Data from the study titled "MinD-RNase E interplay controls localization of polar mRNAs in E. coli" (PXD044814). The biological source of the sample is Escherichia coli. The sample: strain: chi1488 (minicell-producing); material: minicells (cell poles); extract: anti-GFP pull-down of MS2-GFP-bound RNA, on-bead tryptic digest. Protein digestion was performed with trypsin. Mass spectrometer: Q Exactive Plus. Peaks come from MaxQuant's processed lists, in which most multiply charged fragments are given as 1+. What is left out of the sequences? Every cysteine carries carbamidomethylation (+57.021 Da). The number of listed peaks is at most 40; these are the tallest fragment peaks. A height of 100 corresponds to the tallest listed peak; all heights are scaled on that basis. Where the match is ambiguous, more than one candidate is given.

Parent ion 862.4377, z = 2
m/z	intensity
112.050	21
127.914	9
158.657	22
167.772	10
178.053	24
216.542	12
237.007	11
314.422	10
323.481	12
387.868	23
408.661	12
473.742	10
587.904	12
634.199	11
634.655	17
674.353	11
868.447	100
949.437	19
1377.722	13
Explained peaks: 674.353 [y5], 868.447 [y7], 1377.722 [y12]
Best hit: SVCPVAELPPEIEQR (60%)